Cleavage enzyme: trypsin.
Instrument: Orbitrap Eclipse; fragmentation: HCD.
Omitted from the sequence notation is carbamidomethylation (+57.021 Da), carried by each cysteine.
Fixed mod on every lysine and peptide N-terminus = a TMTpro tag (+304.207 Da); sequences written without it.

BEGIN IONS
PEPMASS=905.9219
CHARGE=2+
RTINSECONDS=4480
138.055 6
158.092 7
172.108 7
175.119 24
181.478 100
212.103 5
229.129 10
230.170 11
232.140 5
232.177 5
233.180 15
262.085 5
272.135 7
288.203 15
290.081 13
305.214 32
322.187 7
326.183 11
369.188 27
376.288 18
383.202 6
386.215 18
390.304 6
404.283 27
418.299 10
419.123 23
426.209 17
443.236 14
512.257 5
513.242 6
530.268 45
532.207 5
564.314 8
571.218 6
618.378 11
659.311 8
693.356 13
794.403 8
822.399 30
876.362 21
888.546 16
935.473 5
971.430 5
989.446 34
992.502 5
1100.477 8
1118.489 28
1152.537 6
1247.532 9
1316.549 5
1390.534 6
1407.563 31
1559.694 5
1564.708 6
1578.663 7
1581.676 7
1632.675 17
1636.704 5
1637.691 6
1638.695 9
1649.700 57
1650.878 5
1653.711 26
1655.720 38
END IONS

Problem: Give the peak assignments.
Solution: [(175.119, "y_1 +R"), (232.140, "y_2 +G"), (386.215, "y_4 +PG"), (443.236, "y_5 +G"), (530.268, "y_6 +S"), (659.311, "y_7 +E"), (876.362, "y_9 +GC"), (989.446, "y_10 +L"), (1118.489, "y_11 +E"), (1247.532, "y_12 +E"), (1407.563, "y_13 +C"), (404.283, "b_1 +V"), (564.314, "b_2 +C"), (693.356, "b_3 +E"), (822.399, "b_4 +E"), (935.473, "b_5 +L"), (992.502, "b_6 +G"), (1152.537, "b_7 +C"), (158.092, "y_1-NH3"), (272.135, "y_3-NH3"), (369.188, "y_4-NH3"), (426.209, "y_5-NH3"), (512.257, "y_6-H2O"), (513.242, "y_6-NH3"), (971.430, "y_10-H2O"), (1100.477, "y_11-H2O"), (1390.534, "y_13-NH3"), (376.288, "a_1"), (794.403, "a_4"), (212.103, "GPG internal"), (262.085, "CE-CO internal"), (290.081, "CE internal"), (419.123, "CEE internal"), (532.207, "CEEL internal"), (305.214, "intact tag")]

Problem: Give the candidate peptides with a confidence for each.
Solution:
- VCEELGCESGPGGR [0.99]

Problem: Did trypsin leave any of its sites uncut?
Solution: Missed cleavages: none.

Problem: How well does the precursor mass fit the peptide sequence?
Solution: The theoretical m/z is 905.9228, which gives an error of -1.0 ppm.

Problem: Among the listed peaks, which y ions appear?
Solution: y1, y2, y4, y5, y6, y7, y9, y10, y11, y12 and y13.

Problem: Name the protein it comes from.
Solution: ATP-dependent RNA helicase DHX29 (Dhx29, Q6PGC1, Mus musculus), residues 641 to 654.